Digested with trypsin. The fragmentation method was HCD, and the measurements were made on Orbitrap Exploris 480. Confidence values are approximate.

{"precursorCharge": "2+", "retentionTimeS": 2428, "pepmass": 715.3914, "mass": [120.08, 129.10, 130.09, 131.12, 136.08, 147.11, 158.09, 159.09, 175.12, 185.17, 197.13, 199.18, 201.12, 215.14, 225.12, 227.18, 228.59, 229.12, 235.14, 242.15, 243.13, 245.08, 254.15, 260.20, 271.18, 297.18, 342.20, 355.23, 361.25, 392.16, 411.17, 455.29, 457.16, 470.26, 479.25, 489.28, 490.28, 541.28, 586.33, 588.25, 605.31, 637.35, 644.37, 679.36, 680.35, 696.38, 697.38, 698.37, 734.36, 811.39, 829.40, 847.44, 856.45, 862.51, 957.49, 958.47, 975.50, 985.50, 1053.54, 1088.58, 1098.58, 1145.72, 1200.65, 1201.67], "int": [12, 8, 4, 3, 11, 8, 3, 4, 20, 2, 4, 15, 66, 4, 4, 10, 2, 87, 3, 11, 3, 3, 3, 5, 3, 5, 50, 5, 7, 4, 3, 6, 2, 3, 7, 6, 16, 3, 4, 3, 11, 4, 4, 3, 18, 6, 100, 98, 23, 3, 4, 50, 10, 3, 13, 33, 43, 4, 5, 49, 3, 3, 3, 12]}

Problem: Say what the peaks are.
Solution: 147.11 = y1+ | 260.20 = y2+ | 361.25 = y3+ | 490.28 = y4+ | 605.31 = y5+ | 734.36 = y6+ | 847.44 = y7+ | 975.50 = y8+ | 1088.58 = y9+ | 1201.67 = y10+ | 229.12 = b2+ | 342.20 = b3+ | 455.29 = b4+ | 129.10 = y1-H2O+ | 130.09 = y1-NH3+ | 957.49 = y8-H2O+ | 958.47 = y8-NH3+ | 479.25 = y8-H2O++ | 201.12 = a2+ | 197.13 = int. TL-H2O | 199.18 = int. LL-CO | 215.14 = int. TL | 225.12 = int. LE-H2O | 227.18 = int. LL | 242.15 = int. LQ | 243.13 = int. LE | 245.08 = int. ED | 355.23 = int. LLQ

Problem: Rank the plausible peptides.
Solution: DLLLQLEDETLK
Posterior probability: 99%